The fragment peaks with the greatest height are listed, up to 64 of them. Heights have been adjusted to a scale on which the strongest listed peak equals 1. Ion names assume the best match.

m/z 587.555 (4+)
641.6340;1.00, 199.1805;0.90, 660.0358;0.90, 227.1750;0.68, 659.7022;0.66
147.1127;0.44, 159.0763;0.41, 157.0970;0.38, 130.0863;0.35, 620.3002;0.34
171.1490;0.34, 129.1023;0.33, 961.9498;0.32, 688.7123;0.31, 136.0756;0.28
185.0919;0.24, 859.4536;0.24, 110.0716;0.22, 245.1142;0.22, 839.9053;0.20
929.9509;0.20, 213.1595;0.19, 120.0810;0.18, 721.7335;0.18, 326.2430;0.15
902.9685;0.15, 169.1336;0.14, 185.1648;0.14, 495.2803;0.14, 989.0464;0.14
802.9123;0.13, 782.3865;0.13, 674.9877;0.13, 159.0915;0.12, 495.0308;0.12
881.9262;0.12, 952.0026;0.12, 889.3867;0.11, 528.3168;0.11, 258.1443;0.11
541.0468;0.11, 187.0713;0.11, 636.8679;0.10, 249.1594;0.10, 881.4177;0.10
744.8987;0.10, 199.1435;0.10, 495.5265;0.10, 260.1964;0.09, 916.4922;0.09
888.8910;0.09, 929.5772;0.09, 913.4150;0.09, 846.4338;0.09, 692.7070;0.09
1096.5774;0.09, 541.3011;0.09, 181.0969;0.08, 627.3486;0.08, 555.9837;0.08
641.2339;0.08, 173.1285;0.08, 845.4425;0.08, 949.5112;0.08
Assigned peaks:
110.07,imm(H)
120.08,imm(F)
129.10,y1-H2O+
130.09,y1-NH3+
147.11,y1+
159.09,imm(W)
199.18,a2+
227.18,b2+
258.14,y2-H2O+
326.24,b3+
641.23,internal PM[Oxidation]DGSH
641.63,y16+++
782.39,y13++
839.91,y14++
881.42,y15-CH4SO++
881.93,y15-CH4SO++ M+1
913.42,y15++
929.95,y16-CH4SO++
949.51,y8+
961.95,y16++
1096.58,y9+
Suggested sequence: LLVVPM[Oxidation]DGSHWFTMRSVVEK
Conf.: probable
Alternative assignments: none close
Calculated mass: 2346.1864 Da; Matched intensity: 43%; Bonds covered: 9 of 19; Protein: UDP-glucuronosyltransferase 1A9 (UGT1A9, O60656); Organism: Homo sapiens; Order not fixed by the main ion series: G8-W11, T13-E19

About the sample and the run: Species of origin: Homo sapiens. Experimental condition: method: Q Exactive, LC-MS/MS. The digesting enzyme was trypsin. These are HCD spectra.